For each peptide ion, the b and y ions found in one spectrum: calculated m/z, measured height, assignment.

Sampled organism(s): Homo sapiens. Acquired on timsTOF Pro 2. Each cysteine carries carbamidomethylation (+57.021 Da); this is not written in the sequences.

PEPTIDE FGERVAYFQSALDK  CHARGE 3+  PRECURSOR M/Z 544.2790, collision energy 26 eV
330.677 669 b(6) 2+
375.224 306 y(3)
404.714 822 y(7) 2+
412.208 659 b(7) 2+
446.261 631 y(4)
485.743 598 b(8) 2+
486.245 640 y(8) 2+
490.241 272 b(4)
533.293 999 y(5)
549.772 545 b(9) 2+
589.309 287 b(5)
593.288 674 b(10) 2+
628.807 669 b(11) 2+
649.349 636 y(11) 2+
660.346 315 b(6)
661.352 774 y(6)
713.870 631 y(12) 2+
742.381 564 y(13) 2+
742.862 693 b(13) 2+
808.420 602 y(7)
823.410 832 b(7)
970.478 191 b(8)
971.483 698 y(8)
1098.537 492 b(9)

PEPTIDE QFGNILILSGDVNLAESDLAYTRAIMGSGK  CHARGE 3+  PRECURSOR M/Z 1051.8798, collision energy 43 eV
447.199 867 b(4)
542.284 480 y(10) 2+
560.283 627 b(5)
592.312 333 y(6)
634.345 999 y(12) 2+
673.367 558 b(6)
786.451 643 b(7)
899.535 170 b(8)
986.567 767 b(9)
1084.536 527 y(21) 2+
1128.052 619 y(22) 2+
1184.594 705 y(23) 2+
1241.136 790 y(24) 2+
1297.678 697 y(25) 2+
1439.753 651 y(28) 2+
1598.784 163 y(15)

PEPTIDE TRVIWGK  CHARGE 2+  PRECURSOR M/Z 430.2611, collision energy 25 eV
258.156 721 b(2)
357.224 443 b(3)
390.214 411 y(3)
470.309 465 b(4)
602.366 599 y(5)
656.388 475 b(5)
713.409 999 b(6)
758.467 326 y(6)

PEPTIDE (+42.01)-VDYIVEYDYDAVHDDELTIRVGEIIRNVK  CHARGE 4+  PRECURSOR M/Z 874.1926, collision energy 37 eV
246.181 554 y(2)
420.177 375 b(3)
533.261 779 b(4)
632.329 589 b(5)
761.372 427 b(6)
878.010 808 y(15) 2+
1004.053 335 y(17) 2+
1146.619 999 y(20) 2+

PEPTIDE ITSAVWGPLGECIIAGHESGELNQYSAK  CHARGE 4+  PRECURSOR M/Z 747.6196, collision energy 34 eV
373.208 548 b(4)
468.245 451 y(4)
472.277 634 b(5)
596.304 446 y(5)
658.356 403 b(6)
681.818 526 y(12) 2+
710.329 494 y(13) 2+
710.347 999 y(6)
715.377 666 b(7)
745.847 553 y(14) 2+
802.389 988 y(15) 2+
812.430 693 b(8)
823.431 585 y(7)
858.931 306 y(16) 2+
881.951 199 b(17) 2+
925.514 370 b(9)
938.947 612 y(17) 2+
952.473 494 y(8)
982.536 279 b(10)
1031.979 483 y(19) 2+
1088.521 650 y(20) 2+
1137.047 446 y(21) 2+
1165.558 564 y(22) 2+
1225.570 113 y(11)
1258.597 424 y(23) 2+
1271.609 398 b(12)
1419.650 161 y(13)
1490.687 537 y(14)

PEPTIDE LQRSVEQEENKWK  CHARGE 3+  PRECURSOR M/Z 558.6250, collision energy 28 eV
357.201 979 b(6) 2+
398.251 480 b(3)
485.751 644 b(8) 2+
550.273 999 b(9) 2+
575.330 401 y(4)
584.352 480 b(5)
638.812 815 y(10) 2+
704.373 670 y(5)
713.394 486 b(6)
716.863 821 y(11) 2+
780.892 756 y(12) 2+
833.415 375 y(6)
841.453 361 b(7)
961.474 802 y(7)
970.495 723 b(8)

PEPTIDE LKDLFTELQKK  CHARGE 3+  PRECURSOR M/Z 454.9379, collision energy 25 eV
242.186 523 b(2)
258.679 999 y(4) 2+
403.266 458 y(3)
625.361 416 y(10) 2+
645.393 500 y(5)
718.413 375 b(6)
746.441 541 y(6)
847.456 297 b(7)
893.509 297 y(7)
1006.593 369 y(8)
1121.620 624 y(9)

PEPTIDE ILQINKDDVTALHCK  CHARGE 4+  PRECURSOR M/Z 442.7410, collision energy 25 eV
307.143 353 y(2)
355.234 382 b(3)
365.189 600 y(6) 2+
444.202 672 y(3)
557.286 336 y(4)
628.324 516 y(5)
650.819 424 y(11) 2+
707.361 747 y(12) 2+
729.371 999 y(6)
828.440 290 y(7)
940.510 248 b(8)
1058.494 143 y(9)
1186.589 180 y(10)

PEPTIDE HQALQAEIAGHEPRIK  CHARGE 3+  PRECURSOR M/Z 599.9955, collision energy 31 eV
266.125 817 b(2)
289.656 787 b(5) 2+
337.162 582 b(3)
389.696 635 b(7) 2+
390.230 476 y(6) 2+
418.741 758 y(7) 2+
446.238 458 b(8) 2+
450.246 558 b(4)
454.259 746 y(8) 2+
510.801 705 y(9) 2+
513.351 611 y(4)
575.322 717 y(10) 2+
578.305 282 b(5)
578.797 353 b(11) 2+
610.841 999 y(11) 2+
642.393 511 y(5)
643.318 335 b(12) 2+
649.342 635 b(6)
674.870 623 y(12) 2+
766.931 694 y(14) 2+
778.384 464 b(7)
779.452 194 y(6)
826.437 599 b(15) 2+
830.960 817 y(15) 2+
836.474 987 y(7)
891.468 435 b(8)
907.511 694 y(8)
962.505 200 b(9)
1020.595 112 y(9)
1149.637 288 y(10)
1220.675 235 y(11)

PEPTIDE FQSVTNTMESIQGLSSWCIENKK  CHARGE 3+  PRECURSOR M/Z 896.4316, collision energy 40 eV
276.134 999 b(2)
363.166 391 b(3)
489.247 595 y(7) 2+
518.293 315 y(4)
563.282 370 b(5)
576.279 280 y(9) 2+
632.821 336 y(10) 2+
778.373 259 b(7)
791.408 480 y(6)
889.941 395 y(15) 2+
955.461 251 y(16) 2+
977.487 217 y(7)
1005.985 540 y(17) 2+
1063.006 349 y(18) 2+
1064.519 553 y(8)
1113.530 650 y(19) 2+
1151.551 38 y(9)
1163.064 349 y(20) 2+
1206.580 242 y(21) 2+
1264.635 38 y(10)

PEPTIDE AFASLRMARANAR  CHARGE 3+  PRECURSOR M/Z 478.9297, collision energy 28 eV
219.113 699 b(2)
360.199 741 y(3)
377.182 966 b(4)
431.236 932 y(4)
502.777 999 b(9) 2+
529.804 682 y(9) 2+
573.320 916 y(10) 2+
595.317 641 b(11) 2+
608.838 833 y(11) 2+
646.367 782 b(6)
658.374 916 y(6)
682.372 799 y(12) 2+
777.408 183 b(7)
789.415 566 y(7)

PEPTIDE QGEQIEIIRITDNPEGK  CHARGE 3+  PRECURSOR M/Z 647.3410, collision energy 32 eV
315.130 298 b(3)
430.230 215 y(4)
443.188 388 b(4)
515.270 352 y(9) 2+
544.273 236 y(5)
556.273 149 b(5)
571.812 423 y(10) 2+
628.354 331 y(11) 2+
659.299 301 y(6)
685.315 143 b(6)
692.875 999 y(12) 2+
749.417 438 y(13) 2+
760.347 54 y(7)
798.399 179 b(7)
813.446 257 y(14) 2+
868.944 271 b(15) 2+
877.968 340 y(15) 2+
906.479 262 y(16) 2+
1255.700 69 y(11)

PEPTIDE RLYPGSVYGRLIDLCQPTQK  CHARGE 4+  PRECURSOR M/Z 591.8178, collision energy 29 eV
270.192 399 b(2)
275.171 639 y(2)
381.184 482 y(6) 2+
433.256 337 b(3)
473.272 855 y(4)
575.312 333 b(10) 2+
587.330 543 b(5)
601.330 758 y(5)
631.854 456 b(11) 2+
674.362 683 b(6)
688.396 828 b(12) 2+
714.885 561 y(12) 2+
745.909 535 b(13) 2+
761.361 359 y(6)
773.430 473 b(7)
796.417 846 y(13) 2+
802.451 999 b(14) 2+
845.951 530 y(14) 2+
874.445 521 y(7)
882.467 381 b(15) 2+
889.467 561 y(15) 2+
917.978 294 y(16) 2+
936.494 123 b(8)
946.496 359 b(16) 2+
989.472 399 y(8)
1102.556 219 y(9)

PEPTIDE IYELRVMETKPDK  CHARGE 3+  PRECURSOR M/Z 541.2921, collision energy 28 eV
277.155 210 b(2)
359.193 237 y(3)
406.197 127 b(3)
474.247 264 y(8) 2+
487.287 179 y(4)
517.771 156 b(8) 2+
552.298 140 y(9) 2+
588.335 165 y(5)
608.840 420 y(10) 2+
673.361 999 y(11) 2+
675.382 293 b(5)
717.378 179 y(6)
738.382 208 b(12) 2+
754.893 860 y(12) 2+
774.451 39 b(6)
848.418 133 y(7)